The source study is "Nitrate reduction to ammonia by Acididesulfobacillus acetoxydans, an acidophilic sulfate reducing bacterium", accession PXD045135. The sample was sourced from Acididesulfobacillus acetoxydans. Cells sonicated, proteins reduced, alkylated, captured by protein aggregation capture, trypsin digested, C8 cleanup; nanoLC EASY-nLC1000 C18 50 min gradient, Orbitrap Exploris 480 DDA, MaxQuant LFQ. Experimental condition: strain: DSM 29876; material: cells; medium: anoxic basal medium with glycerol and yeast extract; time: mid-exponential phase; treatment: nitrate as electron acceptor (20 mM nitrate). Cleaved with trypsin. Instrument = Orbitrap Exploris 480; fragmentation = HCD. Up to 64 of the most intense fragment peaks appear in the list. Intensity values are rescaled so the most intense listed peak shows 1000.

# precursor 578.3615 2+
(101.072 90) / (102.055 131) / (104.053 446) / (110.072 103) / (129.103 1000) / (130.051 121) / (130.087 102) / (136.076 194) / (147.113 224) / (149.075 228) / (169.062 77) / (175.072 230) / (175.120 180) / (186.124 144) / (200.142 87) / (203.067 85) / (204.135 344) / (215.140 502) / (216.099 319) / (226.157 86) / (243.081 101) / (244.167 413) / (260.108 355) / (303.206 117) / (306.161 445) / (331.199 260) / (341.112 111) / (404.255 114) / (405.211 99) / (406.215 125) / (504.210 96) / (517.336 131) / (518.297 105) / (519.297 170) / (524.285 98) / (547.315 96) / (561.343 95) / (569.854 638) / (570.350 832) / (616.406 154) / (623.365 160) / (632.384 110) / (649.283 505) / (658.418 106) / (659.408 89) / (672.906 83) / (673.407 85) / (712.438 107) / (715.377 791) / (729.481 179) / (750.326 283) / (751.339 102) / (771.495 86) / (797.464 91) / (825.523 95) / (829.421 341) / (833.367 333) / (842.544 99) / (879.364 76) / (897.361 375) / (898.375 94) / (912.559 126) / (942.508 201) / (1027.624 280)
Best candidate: KGQAITLISPK (0.99)
Modified residues: none
Matched intensity: 28%
Cleavages seen: 9 of 10
Taxon: Acididesulfobacillus acetoxydans
Precursor neutral mass: 1154.708 Da
Assignments:
101.072 → imm Q
129.103 → y1-H2O
130.087 → y1-NH3
147.113 → y1
186.124 → b2
226.157 → y2-H2O
244.167 → y2
331.199 → y3
404.255 → b8-H2O(2+)
569.854 → precursor-NH3(2+)
658.418 → y6
712.438 → b7
771.495 → y7
825.523 → b8
842.544 → y8
912.559 → b9
1027.624 → y10